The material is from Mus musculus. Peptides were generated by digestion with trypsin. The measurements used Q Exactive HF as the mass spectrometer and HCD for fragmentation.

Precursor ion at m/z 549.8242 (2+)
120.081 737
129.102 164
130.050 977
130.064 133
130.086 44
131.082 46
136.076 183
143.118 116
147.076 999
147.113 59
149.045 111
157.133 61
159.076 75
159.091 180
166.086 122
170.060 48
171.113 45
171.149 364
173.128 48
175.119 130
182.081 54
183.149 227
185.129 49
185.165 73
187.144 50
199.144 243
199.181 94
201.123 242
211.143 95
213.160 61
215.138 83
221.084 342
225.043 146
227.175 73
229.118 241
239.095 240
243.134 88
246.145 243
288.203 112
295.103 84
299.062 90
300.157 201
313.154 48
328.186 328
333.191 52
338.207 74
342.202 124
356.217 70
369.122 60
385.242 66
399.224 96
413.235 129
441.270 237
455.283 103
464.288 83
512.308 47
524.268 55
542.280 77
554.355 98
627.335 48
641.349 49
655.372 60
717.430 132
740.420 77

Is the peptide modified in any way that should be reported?
No modification to report.

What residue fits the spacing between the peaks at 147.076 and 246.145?
The difference is 99.069, which corresponds to valine (V), residue mass 99.068.

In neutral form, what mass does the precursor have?
Using (m/z − 1.00728) × 2, the mass is 1097.634 Da.

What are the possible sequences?
VVELLADIVQ, very high

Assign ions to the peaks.
y1 147.076 | y1-NH3 130.050 | a2 171.149 | b3 328.186 | b2 199.144 | y2 246.145 | y2-NH3 229.118 | b4 441.270 | int(LAD) 300.157 | y3-NH3 342.202 | int(VELL) 455.283 | b5 554.355 | int(ADIV) 399.224 | int(LL-CO) 199.181 | int(EL) 243.134 | int(EL-CO) 215.138 | b7 740.420 | int(ELL-H2O) 338.207 | int(IV-CO) 185.165 | int(LL) 227.175 | int(ELL) 356.217 | int(LA-CO) 157.133 | int(IV) 213.160 | int(LA) 185.129 | y6-NH3 641.349

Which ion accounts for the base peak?
m/z 147.076: y1, the last residue (Q), charge 1+.

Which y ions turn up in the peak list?
y1 and y2.

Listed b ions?
b2, b3, b4, b5 and b7.